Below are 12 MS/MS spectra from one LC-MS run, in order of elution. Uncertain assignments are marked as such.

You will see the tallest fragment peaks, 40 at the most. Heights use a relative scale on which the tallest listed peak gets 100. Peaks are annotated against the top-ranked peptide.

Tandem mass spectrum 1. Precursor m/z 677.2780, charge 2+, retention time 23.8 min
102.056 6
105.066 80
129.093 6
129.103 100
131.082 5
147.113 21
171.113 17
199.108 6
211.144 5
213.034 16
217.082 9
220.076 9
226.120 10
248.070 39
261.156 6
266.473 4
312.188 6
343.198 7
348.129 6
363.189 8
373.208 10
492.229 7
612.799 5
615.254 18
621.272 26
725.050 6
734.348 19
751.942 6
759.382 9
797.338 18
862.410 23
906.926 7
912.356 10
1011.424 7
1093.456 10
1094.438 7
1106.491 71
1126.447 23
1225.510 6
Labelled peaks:
147.113,y1 +K
363.189,y3 +SE
492.229,y4 +E
621.272,y5 +E
734.348,y6 +I
862.410,y7 +Q
1106.491,y9 +N(+0.98)E
248.070,b2 +SC(+57.02)
129.103,y1-H2O
220.076,a2
102.056,E immonium
Ranking:
  SC(+57.02)N(+0.98)EQIEESEK	0.98
Modified residues: carbamidomethylation on C2 and deamidation on N3
Precursor mass error: +0.9 ppm
Intensity explained: 50%
Protein: Protein SCAF11 (SCAF11, Q99590)
Position in protein: 449-459

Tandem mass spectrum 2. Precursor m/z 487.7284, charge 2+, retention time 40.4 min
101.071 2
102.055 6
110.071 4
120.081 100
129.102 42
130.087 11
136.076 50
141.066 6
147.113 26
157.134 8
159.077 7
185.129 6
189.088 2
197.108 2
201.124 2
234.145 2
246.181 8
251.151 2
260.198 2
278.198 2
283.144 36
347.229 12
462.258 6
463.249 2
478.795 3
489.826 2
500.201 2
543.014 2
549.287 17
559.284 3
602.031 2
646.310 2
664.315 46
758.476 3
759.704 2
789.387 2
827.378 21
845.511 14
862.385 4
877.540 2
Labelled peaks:
147.113,y1 +K
246.181,y2 +V
347.229,y3 +T
462.258,y4 +N(+0.98)
549.287,y5 +S
664.315,y6 +D
827.378,y7 +Y
129.102,y1-H2O
130.087,y1-NH3
646.310,y6-H2O
283.144,a2
201.124,int TV
120.081,F immonium
136.076,Y immonium
Ranking:
  FYDSN(+0.98)TVK	0.99
Modified residues: deamidation on N5
Precursor mass error: +3.0 ppm
Intensity explained: 80%
Protein: Serine/threonine-protein kinase PAK 2 (PAK2, Q13177)
Position in protein: 129-136

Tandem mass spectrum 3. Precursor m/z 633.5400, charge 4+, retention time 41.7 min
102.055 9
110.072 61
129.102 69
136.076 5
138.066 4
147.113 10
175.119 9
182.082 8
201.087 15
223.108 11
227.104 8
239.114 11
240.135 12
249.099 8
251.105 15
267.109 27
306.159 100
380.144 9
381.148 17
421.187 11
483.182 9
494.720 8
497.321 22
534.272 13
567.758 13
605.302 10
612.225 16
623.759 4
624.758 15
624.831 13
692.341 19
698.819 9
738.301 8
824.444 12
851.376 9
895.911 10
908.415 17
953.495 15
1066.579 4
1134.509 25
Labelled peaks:
175.119,y1 +R
306.159,y2 +M
421.187,y3 +D
534.272,y4 +L
605.302,y5 +A
692.341,y6 +S
908.415,y8 +SE
1134.509,y10 +PE
567.758,y10++
895.911,y16++
267.109,b2 +HE
483.182,b4 +SE
612.225,b5 +E
698.819,b12++
249.099,b2-H2O
239.114,a2
227.104,int PE
102.055,E immonium
110.072,H immonium
Ranking:
  HESEEKGDVEQKPESESALDMR selected as M+1	0.90
Modified residues: none
Intensity explained: 57%
Protein: Probable E3 ubiquitin-protein ligase HERC1 (HERC1, Q15751)
Position in protein: 2420-2441

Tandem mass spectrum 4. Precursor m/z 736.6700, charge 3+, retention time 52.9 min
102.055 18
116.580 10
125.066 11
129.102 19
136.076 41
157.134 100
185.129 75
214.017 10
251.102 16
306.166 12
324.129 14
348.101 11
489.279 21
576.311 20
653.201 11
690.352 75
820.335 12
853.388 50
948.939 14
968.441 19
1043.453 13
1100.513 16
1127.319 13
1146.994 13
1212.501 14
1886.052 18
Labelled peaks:
489.279,y4
576.311,y5 +S
690.352,y6 +N
968.441,y8 +N(+0.98)Y
1212.501,y10 +DE
185.129,b2 +AI
157.134,a2
102.055,E immonium
136.076,Y immonium
Ranking:
  AIEPQKEEADEN(+0.98)YNSVNTR	0.85
Modified residues: deamidation on N12
Precursor mass error: -4.4 ppm
Intensity explained: 59%
Protein: Syntaxin-4 (STX4, Q12846)
Position in protein: 103-121

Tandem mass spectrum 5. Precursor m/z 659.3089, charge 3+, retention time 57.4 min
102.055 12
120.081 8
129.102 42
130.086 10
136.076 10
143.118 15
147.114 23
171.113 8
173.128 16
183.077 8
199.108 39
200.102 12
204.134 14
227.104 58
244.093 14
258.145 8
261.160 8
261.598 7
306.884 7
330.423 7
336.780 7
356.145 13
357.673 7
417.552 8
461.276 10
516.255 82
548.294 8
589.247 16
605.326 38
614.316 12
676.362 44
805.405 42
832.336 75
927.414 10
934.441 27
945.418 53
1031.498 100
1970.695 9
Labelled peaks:
147.114,y1 +K
204.134,y2 +G
461.276,y5 +SGL
605.326,y7 +GS
676.362,y8 +A
805.405,y9 +E
934.441,y10 +E
1031.498,y11 +P
516.255,y11++
589.247,b5
832.336,b7 +NQ(+0.98)
945.418,b8 +I
129.102,y1-H2O
130.086,y1-NH3
927.414,b8-H2O
143.118,int GL-CO
171.113,int GL
199.108,int PE-CO
227.104,int PE
244.093,int EN
258.145,int EK
356.145,int PEE
102.055,E immonium
Ranking:
  DSEKENQ(+0.98)IPEEAGSSGLGK	0.50
  DSEKEN(+0.98)QIPEEAGSSGLGK	0.50
Localization is not certain.
Protein: PCNA-associated factor (PCLAF, Q15004)
Position in protein: 75-93

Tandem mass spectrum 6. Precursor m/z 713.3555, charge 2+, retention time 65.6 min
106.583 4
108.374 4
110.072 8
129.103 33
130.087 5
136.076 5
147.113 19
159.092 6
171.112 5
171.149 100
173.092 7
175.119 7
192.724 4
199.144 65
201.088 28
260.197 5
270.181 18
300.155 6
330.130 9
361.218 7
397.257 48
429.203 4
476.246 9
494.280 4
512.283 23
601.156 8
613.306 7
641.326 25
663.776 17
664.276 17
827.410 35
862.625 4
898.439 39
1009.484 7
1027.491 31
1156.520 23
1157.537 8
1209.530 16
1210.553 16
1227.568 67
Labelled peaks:
147.113,y1 +K
260.197,y2 +L
397.257,y3 +H
512.283,y4 +N(+0.98)
641.326,y5 +E
827.410,y6 +W
898.439,y7 +A
1027.491,y8 +E
1156.520,y9 +E
1227.568,y10 +A
199.144,b2 +VV
270.181,b3 +A
129.103,y1-H2O
130.087,y1-NH3
1009.484,y8-H2O
1210.553,y10-NH3
171.149,a2
171.112,int VA
173.092,int AE-CO
201.088,int AE
300.155,int VAE
330.130,int AEE
110.072,H immonium
159.092,W immonium
Ranking:
  VVAEEAWEN(+0.98)HLK	0.99
Modified residues: deamidation on N9
Precursor mass error: +2.0 ppm
Intensity explained: 83%
Protein: Ubiquitin carboxyl-terminal hydrolase 15 (USP15, Q9Y4E8)
Position in protein: 417-428

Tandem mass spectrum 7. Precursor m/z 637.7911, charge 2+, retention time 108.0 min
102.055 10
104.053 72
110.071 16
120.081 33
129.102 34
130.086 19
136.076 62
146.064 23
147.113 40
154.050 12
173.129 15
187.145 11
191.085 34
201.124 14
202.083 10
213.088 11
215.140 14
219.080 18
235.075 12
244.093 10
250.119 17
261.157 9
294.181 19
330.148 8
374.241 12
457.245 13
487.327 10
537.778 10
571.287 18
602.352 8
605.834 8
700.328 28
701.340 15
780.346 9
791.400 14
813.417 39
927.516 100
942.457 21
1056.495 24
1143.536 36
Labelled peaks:
147.113,y1 +K
294.181,y2 +F
457.245,y3 +Y
571.287,y4 +N
700.328,y5 +E
813.417,y6 +L
942.457,y7 +E
1056.495,y8 +N
1143.536,y9 +S
219.080,b2 +MS
129.102,y1-H2O
130.086,y1-NH3
191.085,a2
202.083,int SN
244.093,int NE
102.055,E immonium
104.053,M immonium
120.081,F immonium
136.076,Y immonium
Ranking:
  MSNELENYFK	0.99
Modified residues: none
Precursor mass error: +2.2 ppm
Intensity explained: 61%
Protein: M-phase-specific PLK1-interacting protein (MPLKIP, Q8TAP9)
Position in protein: 132-141

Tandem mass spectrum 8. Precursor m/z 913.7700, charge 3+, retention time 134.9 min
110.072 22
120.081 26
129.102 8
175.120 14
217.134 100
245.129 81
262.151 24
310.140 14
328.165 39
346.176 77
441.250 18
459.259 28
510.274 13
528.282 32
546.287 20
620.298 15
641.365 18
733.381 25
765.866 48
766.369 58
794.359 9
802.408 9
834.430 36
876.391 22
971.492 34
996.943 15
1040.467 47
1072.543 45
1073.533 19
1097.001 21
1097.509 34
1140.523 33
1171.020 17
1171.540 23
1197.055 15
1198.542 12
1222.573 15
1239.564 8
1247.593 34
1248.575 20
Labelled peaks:
175.120,y1 +R
262.151,y2 +S
620.298,y5 +QTE
733.381,y6 +L
834.430,y7 +T
971.492,y8 +H
1072.543,y9 +T
765.866,y13++
794.359,y14++ +G
996.943,y17++ +NQY
1040.467,y18++ +S
1097.001,y19++ +I
1140.523,y20++ +S
1197.055,y21++ +L
1247.593,y22++ +T
245.129,b2 +PF
346.176,b3 +T
459.259,b4 +L
546.287,b5 +S
328.165,b3-H2O
441.250,b4-H2O
528.282,b5-H2O
641.365,b6-H2O
217.134,a2
110.072,H immonium
120.081,F immonium
766.369,y13++ isotope
1097.509,y19++ isotope
Ranking:
  PFTLSISNQYGDDEVTHTLQTESR selected as M+1	0.90
Modified residues: none
Intensity explained: 84%
Protein: Rhotekin (RTKN, Q9BST9)
Position in protein: 378-401

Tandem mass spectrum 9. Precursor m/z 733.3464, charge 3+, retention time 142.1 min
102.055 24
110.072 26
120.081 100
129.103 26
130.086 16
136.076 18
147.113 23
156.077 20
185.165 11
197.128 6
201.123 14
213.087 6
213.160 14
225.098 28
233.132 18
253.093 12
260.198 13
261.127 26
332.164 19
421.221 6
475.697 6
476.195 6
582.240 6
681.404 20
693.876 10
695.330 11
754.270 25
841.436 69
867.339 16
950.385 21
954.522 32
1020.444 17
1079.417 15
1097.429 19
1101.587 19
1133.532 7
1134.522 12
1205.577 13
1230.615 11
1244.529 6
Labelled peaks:
147.113,y1 +K
260.198,y2 +L
681.404,y6
841.436,y7 +C(+57.02)
421.221,y7++
954.522,y8 +L
1101.587,y9 +F
1230.615,y10 +E
253.093,b2 +N(+0.98)H
754.270,b6
867.339,b7 +L
1097.429,b9 +TE
1244.529,b10 +F
129.103,y1-H2O
130.086,y1-NH3
950.385,b8-H2O
475.697,b8-H2O++
476.195,b8-NH3++
1079.417,b9-H2O
225.098,a2
185.165,int VL-CO
213.160,int VL
102.055,E immonium
110.072,H immonium
120.081,F immonium
Ranking:
  N(+0.98)HQEEDLTEFLC(+57.02)ANHVLK	0.99
Modified residues: deamidation on N1 and carbamidomethylation on C12
Precursor mass error: +2.9 ppm
Intensity explained: 74%
Protein: Protein canopy homolog 3 (CNPY3, Q9BT09)
Position in protein: 183-200

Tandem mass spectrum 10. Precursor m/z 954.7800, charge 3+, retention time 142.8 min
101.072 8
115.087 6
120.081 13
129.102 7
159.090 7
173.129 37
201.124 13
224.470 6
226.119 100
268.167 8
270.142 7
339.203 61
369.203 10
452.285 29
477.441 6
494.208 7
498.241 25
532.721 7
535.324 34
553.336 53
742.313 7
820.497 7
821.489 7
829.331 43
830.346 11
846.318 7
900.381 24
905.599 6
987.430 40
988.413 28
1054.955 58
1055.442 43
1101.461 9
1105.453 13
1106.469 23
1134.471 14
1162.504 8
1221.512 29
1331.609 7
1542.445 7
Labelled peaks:
369.203,y3 +GHR
498.241,y4 +E
742.313,y6 +ED
829.331,y7 +S
900.381,y8 +A
987.430,y9 +S
494.208,y9++
1134.471,y10 +F
1221.512,y11 +S
1054.955,y20++
1105.453,y21++ +T
201.124,b2 +TV
173.129,a2
268.167,int PGL
339.203,int PQL
452.285,int PQLL
553.336,int PQLLT
101.072,Q immonium
120.081,F immonium
Ranking:
  TVPQLLTPGLMGESSESFSASEDEGHR selected as M+1	0.85
  TVPQ(+0.98)LLTPGLMGESSESFSASEDEGHR	0.05
Either deamidation, or the instrument picked a heavier isotope.
Modified residues: none
Intensity explained: 59%
Protein: Phosphatase and actin regulator 2 (PHACTR2, O75167)
Position in protein: 410-436

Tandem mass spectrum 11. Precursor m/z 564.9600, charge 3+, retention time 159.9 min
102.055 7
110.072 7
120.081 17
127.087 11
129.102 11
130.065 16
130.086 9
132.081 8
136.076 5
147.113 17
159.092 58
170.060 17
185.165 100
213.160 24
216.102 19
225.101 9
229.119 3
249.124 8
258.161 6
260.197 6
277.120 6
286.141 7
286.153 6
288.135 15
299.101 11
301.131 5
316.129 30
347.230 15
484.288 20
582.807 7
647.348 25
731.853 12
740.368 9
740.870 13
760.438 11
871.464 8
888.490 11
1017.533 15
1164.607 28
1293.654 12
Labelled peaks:
147.113,y1 +K
260.197,y2 +L
347.230,y3 +S
484.288,y4 +H
647.348,y5 +Y
760.438,y6 +L
888.490,y7 +Q
1017.533,y8 +E
1164.607,y9 +F
582.807,y9++
1293.654,y10 +E
740.368,y11++ +W
213.160,b2 +IV
129.102,y1-H2O
130.086,y1-NH3
871.464,y7-NH3
731.853,y11-NH3++
185.165,a2
249.124,int EF-CO
258.161,int VW-CO
277.120,int EF
286.153,int VW
288.135,int WE-CO
301.131,int YH
316.129,int WE
102.055,E immonium
110.072,H immonium
120.081,F immonium
136.076,Y immonium
159.092,W immonium
740.870,y11++ isotope
Ranking:
  IVWEFEQLYHSLK selected as M+1	0.90
Modified residues: none
Intensity explained: 84%
Protein: Zinc finger protein RFP (TRIM27, P14373)
Position in protein: 182-194

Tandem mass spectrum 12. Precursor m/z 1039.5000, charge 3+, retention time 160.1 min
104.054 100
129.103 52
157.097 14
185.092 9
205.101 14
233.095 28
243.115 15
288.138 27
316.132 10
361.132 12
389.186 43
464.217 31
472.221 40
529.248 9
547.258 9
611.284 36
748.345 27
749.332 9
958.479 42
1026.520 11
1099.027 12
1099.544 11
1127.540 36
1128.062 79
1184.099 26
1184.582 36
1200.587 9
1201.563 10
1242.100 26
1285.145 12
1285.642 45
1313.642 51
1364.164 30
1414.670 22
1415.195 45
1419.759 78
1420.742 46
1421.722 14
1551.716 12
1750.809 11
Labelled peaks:
464.217,y4
611.284,y5 +F
748.345,y6 +H
958.479,y8 +PL
1200.587,y10 +QN
1414.670,y12 +DV
1551.716,y13 +H
1750.809,y15 +QA
1099.027,y19++
1127.540,y20++ +G
1184.099,y21++ +I
1285.145,y23++ +SD
1313.642,y24++ +G
1364.164,y25++ +T
157.097,b2 +GV
288.138,b3 +M
389.186,b4 +T
547.258,b6 +TG
1128.062,b22++
1184.582,b23++ +L
472.221,b5-H2O
529.248,b6-H2O
129.103,a2
205.101,int MT-CO
233.095,int MT
104.054,M immonium
1285.642,y23++ isotope
Ranking:
  GVMTTGSDIGFSVIQAHDVQNPLHFGEMK selected as M+1	0.70
  GVMTTGSDIGFSVIQ(+0.98)AHDVQNPLHFGEMK	0.15
Either deamidation, or the instrument picked a heavier isotope.
Protein: Nuclear pore membrane glycoprotein 210 (NUP210, Q8TEM1)
Position in protein: 501-529

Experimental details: Material from Homo sapiens was analysed. Sample details: strain: MCF7; material: cell line. Peptides were generated by digestion with trypsin. Fragmented using HCD.